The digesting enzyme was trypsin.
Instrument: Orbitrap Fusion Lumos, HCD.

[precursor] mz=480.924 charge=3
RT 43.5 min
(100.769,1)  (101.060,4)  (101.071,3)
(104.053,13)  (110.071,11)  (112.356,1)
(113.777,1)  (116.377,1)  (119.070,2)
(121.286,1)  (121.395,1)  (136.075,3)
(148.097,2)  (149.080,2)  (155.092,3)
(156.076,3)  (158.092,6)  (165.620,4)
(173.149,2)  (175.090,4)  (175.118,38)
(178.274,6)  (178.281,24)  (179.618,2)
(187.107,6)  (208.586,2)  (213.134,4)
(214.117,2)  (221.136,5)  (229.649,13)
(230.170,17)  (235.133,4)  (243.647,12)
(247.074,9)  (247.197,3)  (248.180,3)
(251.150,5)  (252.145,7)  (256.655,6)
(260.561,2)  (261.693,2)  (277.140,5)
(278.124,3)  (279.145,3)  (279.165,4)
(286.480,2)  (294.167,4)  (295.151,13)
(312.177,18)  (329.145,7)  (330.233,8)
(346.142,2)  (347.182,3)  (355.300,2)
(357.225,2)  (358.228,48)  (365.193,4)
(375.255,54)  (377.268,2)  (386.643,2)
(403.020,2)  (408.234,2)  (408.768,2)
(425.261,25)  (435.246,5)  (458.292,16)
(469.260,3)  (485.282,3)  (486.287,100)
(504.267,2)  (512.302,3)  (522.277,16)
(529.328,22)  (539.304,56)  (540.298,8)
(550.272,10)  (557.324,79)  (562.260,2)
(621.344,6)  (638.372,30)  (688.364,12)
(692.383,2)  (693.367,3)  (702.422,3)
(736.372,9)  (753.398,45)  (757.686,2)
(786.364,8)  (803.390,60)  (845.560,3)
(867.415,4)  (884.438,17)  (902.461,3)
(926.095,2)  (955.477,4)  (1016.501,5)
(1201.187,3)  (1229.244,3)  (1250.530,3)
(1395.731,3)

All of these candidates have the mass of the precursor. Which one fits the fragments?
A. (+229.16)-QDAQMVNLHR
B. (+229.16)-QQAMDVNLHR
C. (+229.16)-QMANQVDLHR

(+229.16)-QQAMDVNLHR (B). Tally of matched b and y ions: 10 for A, 16 for B and 7 for C.

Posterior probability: 0.99
Explained peaks:
imm. Q	101.071
imm. M	104.053
imm. H	110.071
y1-NH3	158.092
y1	175.118
y3^2	213.134
int(VN)	214.117
cleaved tag	230.170
int(MD)	247.074
int(LH)	251.150
y2-H2O	294.167
y2-NH3	295.151
y2	312.177
int(DVN)	329.145
a1	330.233
int(MDV)	346.142
b1	358.228
int(NLH)	365.193
y3-NH3	408.234
y3	425.261
a2	458.292
b2-NH3	469.260
b2	486.287
y4-NH3	522.277
a3	529.328
y4	539.304
b3-NH3	540.298
b3	557.324
y5-NH3	621.344
y5	638.372
b4	688.364
y6-NH3	736.372
y6	753.398
b5-NH3	786.364
b5	803.390
y7-NH3	867.415
y7	884.438
b6	902.461
y8	955.477
b7	1016.501